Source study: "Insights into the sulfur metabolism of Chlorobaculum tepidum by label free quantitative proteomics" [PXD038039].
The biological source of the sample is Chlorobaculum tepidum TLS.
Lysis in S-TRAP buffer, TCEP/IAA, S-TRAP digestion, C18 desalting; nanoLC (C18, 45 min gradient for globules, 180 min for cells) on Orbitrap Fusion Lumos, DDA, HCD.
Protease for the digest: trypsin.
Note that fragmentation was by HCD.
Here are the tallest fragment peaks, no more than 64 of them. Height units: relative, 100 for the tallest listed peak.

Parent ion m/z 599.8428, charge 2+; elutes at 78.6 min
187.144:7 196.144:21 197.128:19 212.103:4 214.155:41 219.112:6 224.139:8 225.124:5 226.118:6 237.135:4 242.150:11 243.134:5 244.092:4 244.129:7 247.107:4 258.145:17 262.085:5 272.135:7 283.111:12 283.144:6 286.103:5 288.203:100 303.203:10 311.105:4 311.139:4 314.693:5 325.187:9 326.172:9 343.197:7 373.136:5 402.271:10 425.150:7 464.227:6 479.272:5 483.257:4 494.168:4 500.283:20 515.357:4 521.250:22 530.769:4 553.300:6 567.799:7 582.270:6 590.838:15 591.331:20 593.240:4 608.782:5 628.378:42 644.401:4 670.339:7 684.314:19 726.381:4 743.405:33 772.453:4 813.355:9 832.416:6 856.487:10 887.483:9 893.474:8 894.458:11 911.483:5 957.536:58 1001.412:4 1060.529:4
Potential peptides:
1. QITIDKPDIR, 99%
Elemental formula: C52H91N15O17
Calculated mass: 1197.6717 Da
Intensity explained: 60%
Backbone bonds with an ion: 6 of 9
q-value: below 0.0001
Protein: ATP-dependent zinc metalloprotease FtsH (ftsH-2, Q8KFM5)
Position in protein: 373-382
Organism: Chlorobaculum tepidum
Fragment annotation: 288.203 y2 | 500.283 y4 | 628.378 y5 | 314.693 y5^2 | 743.405 y6 | 856.487 y7 | 957.536 y8 | 479.272 y8^2 | 242.150 b2 | 343.197 b3 | 911.483 b8 | 483.257 y4-NH3 | 726.381 y6-NH3 | 224.139 b2-H2O | 225.124 b2-NH3 | 325.187 b3-H2O | 326.172 b3-NH3 | 553.300 b5-H2O | 893.474 b8-H2O | 894.458 b8-NH3 | 214.155 a2 | 590.838 parent-H2O^2 | 591.331 parent-NH3^2 | 244.129 internal DK
Looks chimeric with: M(ox)YDQEIVGVK [z=2] - 303.203 y3 | 311.105 b2 | 402.271 y4 | 515.357 y5 | 644.401 y6 | 772.453 y7 | 887.483 y8